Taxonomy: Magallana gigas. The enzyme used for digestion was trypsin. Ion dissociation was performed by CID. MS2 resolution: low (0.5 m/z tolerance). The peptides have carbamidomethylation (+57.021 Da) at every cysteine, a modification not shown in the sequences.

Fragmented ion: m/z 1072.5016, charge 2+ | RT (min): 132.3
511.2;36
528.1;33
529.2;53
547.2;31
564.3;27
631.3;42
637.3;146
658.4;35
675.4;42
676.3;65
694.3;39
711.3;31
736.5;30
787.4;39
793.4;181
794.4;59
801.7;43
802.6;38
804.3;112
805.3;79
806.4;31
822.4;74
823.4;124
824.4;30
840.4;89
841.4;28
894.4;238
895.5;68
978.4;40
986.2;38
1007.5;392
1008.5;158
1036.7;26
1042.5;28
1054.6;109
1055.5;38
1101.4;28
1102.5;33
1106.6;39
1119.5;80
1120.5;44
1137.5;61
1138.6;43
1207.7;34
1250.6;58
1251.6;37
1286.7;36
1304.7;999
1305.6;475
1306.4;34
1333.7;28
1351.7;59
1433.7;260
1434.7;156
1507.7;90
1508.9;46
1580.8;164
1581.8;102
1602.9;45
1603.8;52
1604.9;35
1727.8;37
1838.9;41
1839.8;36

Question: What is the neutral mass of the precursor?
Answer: 2142.989 Da; that is (m/z − 1.00728) times 2.

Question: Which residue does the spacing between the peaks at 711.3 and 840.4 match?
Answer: The spacing of 129.1 matches glutamate (E), whose residue mass is 129.0.

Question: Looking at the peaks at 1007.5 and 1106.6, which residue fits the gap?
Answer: The separation is 99.1, consistent with valine (V) at residue mass 99.1.

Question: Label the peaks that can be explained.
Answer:
637.3	y(5)
793.4	y(7) +GV
894.4	y(8) +T
1007.5	y(9) +L
1106.6	y(10) +V
1207.7	y(11) +T
1304.7	y(12) +P
1433.7	y(13) +E
1580.8	y(14) +F
1727.8	y(15) +F
564.3	b(6)
711.3	b(7) +F
840.4	b(8) +E
1137.5	b(11) +PTV
1250.6	b(12) +L
1351.7	b(13) +T
1507.7	b(15) +GV
1838.9	b(18) +TDD
1286.7	y(12)-H2O
547.2	b(6)-NH3
694.3	b(7)-NH3
822.4	b(8)-H2O
823.4	b(8)-NH3
1119.5	b(11)-H2O
1333.7	b(13)-H2O
794.4	y(7) 13C
824.4	b(8)-NH3 13C
841.4	b(8) 13C
895.5	y(8) 13C
1008.5	y(9) 13C
1138.6	b(11) 13C
1251.6	b(12) 13C
1305.6	y(12) 13C
1434.7	y(13) 13C
1508.9	b(15) 13C
1581.8	y(14) 13C
1839.8	b(18) 13C

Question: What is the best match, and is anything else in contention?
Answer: STGGNFFEPTVLTGVTDDMR
Posterior probability: 0.99
Runners-up: none

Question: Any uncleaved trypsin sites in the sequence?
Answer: No missed cleavages.

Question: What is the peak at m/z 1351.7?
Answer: m/z 1351.7 is identified as b(13), representing the first 13 residues (STGGNFFEPTVLT), charge 1+.

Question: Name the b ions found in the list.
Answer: b6, b7, b8, b11, b12, b13, b15 and b18.